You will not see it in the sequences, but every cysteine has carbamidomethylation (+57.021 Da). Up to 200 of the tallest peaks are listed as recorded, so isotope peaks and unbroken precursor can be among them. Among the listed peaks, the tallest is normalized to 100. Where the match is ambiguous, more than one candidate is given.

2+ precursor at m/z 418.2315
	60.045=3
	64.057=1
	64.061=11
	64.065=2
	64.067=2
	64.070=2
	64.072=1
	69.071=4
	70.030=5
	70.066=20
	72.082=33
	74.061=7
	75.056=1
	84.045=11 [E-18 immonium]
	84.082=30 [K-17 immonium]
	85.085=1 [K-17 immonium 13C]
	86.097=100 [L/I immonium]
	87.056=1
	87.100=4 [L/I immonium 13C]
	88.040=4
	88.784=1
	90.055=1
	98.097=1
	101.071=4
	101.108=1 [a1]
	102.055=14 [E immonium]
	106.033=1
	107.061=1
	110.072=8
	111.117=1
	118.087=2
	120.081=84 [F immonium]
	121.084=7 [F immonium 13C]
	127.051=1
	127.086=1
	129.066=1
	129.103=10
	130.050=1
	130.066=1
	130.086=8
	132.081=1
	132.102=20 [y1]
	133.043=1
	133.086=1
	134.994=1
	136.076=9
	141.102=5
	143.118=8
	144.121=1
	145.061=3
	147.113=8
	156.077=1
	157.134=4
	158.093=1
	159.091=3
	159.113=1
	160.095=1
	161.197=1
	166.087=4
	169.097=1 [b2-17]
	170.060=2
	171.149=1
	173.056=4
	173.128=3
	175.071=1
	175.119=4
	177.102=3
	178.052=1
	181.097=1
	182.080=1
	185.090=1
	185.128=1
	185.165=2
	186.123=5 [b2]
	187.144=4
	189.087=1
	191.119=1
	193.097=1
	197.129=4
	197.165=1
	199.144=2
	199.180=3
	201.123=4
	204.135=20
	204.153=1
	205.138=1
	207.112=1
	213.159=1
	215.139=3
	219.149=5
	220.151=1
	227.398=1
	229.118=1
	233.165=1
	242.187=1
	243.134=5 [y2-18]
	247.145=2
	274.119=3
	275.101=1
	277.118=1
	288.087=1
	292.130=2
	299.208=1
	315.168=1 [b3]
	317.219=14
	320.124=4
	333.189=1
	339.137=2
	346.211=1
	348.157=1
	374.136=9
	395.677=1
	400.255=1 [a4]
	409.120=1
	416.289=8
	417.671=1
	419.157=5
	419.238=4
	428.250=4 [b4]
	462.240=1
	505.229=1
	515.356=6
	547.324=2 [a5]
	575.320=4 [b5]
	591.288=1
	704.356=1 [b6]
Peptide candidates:
#1 KGEIFEL [toss-up]

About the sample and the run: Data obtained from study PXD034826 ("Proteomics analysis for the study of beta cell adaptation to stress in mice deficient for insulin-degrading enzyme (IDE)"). Organism: Mus musculus. Recorded for this sample: strain: NOD; material: pancreatic islets. Digestion of the proteins employed trypsin. Instrument for these spectra: timsTOF. Fragments with a clear isotope pattern were recalculated as singly charged ions.